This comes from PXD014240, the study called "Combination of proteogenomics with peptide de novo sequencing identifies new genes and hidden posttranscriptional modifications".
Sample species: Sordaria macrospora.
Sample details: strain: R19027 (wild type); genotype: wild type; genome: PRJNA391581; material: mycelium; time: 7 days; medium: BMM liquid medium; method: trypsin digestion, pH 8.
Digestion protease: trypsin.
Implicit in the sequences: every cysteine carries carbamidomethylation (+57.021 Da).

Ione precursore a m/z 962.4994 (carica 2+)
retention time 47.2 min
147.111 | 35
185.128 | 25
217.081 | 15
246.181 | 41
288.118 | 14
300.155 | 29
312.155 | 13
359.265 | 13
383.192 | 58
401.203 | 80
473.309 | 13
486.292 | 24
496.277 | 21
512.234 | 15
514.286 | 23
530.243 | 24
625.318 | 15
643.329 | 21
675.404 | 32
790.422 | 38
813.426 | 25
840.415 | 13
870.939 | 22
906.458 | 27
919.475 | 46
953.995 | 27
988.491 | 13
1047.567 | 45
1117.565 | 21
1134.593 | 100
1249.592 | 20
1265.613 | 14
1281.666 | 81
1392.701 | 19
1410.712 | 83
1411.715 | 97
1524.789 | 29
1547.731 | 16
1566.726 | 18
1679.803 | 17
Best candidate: IADTIEFSKEDTTNLVK, very strong, 99%
Modifications: none | Chemical formula: C84H138N20O31 | Precursor mass error: +0.3 ppm | Matched intensity: 78% | Backbone bonds with an ion: 13 of 16 | Source protein: T-complex protein 1 subunit epsilon (SMACR_06155, A0A8S8ZFU0) | Location: 156-172 | Measured neutral mass: 1922.984 Da
Fragment annotation: 147.111 y1, 185.128 b2, 217.081 int. DT, 246.181 y2, 288.118 int. ADT, 300.155 b3, 359.265 y3, 383.192 b4-18, 401.203 b4, 473.309 y4, 486.292 a5, 496.277 b5-18, 514.286 b5, 625.318 b6-18, 643.329 b6, 675.404 y6, 919.475 y8, 988.491 b9-17, 1047.567 y9, 1117.565 y10-17, 1134.593 y10, 1249.592 b11, 1281.666 y11, 1392.701 y12-18, 1410.712 y12, 1411.715 y12 13C, 1547.731 b14-18